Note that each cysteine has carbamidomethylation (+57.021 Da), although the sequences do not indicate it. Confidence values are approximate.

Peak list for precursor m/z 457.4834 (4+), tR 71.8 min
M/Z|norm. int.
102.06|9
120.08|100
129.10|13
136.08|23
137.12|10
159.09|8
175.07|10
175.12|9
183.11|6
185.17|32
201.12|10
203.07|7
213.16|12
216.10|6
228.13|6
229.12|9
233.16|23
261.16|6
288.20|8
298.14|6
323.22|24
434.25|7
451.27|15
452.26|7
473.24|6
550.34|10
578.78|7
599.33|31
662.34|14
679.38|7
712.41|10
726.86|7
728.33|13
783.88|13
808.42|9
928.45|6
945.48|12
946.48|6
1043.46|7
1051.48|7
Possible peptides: {"FLNESYKHEQ(+0.98)VYIR": "99%"}
Molecular formula: C84H123N21O25 | Monoisotopic mass: 1825.8999 Da | Mass error: +2.5 ppm | Organism: Homo sapiens | Order taken from the database: F1-L2, S5-K7
Annotated peaks: 102.06 (imm E); 120.08 (imm F); 136.08 (imm Y); 175.12 (y1); 201.12 (int. Q(+0.98)V-CO); 228.13 (int. LN); 229.12 (int. Q(+0.98)V); 233.16 (a2); 261.16 (b2); 288.20 (y2); 451.27 (y3); 473.24 (y7²⁺); 550.34 (y4); 662.34 (y10²⁺); 679.38 (y5); 726.86 (y11²⁺); 783.88 (y12²⁺); 808.42 (y6); 928.45 (y7-NH3); 945.48 (y7)

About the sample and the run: The sample analysed here came from Homo sapiens. Conditions of this sample: material: prostate tissue, FFPE radical prostatectomy; extract: whole cell protein extract, FASP digest; method: super-SILAC spike-in, SAX fractionation, Q Exactive. The protease used was trypsin. Fragmentation by HCD.